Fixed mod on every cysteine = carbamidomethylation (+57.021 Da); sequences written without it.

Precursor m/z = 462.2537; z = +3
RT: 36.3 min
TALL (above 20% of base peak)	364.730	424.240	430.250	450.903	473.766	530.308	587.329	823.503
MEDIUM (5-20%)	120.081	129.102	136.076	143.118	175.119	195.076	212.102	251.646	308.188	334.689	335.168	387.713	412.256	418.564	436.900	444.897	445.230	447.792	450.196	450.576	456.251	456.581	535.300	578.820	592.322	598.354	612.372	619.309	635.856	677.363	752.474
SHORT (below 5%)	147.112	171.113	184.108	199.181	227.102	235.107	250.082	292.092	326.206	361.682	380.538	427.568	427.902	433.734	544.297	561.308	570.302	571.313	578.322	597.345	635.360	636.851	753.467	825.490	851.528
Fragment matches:
y1+ +R	175.119
y4++ +GRN	251.646
y5++ +L	308.188
y6++ +L	364.730
y7++ +M	430.250
y8++ +S	473.766
y9++ +I	530.308
y10++ +N	587.329
y11++ +P	635.856
y11+++	424.240
b2+ +NP	212.102
y10-H2O++	578.322
y10-NH3++	578.820
b2-NH3+	195.076
a2+	184.108
precursor-H2O+++	456.251
precursor-NH3+++	456.581
internal LG-CO	143.118
internal LG	171.113
Potential peptides:
* NPNISMLLGRNR (99%)
Calculated monoisotopic mass: 1383.7405 Da; Explained intensity: 54%; Bonds covered: 9 of 11; Residues the ladder does not order: G9-N11

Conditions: Sample conditions: run type: standard. Note that fragmentation was by HCD. Origin: chemical peptide synthesis.